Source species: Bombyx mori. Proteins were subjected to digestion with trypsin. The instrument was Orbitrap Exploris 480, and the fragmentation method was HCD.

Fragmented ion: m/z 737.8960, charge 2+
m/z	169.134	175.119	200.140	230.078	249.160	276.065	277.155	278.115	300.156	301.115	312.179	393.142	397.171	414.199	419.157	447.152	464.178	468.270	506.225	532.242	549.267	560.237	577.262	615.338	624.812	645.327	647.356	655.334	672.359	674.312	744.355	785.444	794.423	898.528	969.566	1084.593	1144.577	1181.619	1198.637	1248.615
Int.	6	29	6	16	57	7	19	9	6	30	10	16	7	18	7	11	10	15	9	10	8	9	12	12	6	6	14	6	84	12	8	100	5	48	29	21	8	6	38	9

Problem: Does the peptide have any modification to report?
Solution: No, nothing to report.

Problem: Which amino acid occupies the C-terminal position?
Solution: R (arginine).

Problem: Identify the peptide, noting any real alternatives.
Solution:
1. LYNDAIIGFGVHR	0.99

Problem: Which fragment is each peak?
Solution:
y(1) 175.119
internal ND 230.078
a(2) 249.160
b(2) 277.155
internal YN 278.115
internal DAI 300.156
internal NDA 301.115
y(2) 312.179
internal YND 393.142
internal NDAI 414.199
internal YNDA 464.178
y(4) 468.270
b(4) 506.225
a(5) 549.267
b(5)-17 560.237
b(5) 577.262
y(5) 615.338
y(6)-17 655.334
y(6) 672.359
y(7) 785.444
y(8) 898.528
y(9) 969.566
y(10) 1084.593
y(11)-17 1181.619
y(11) 1198.637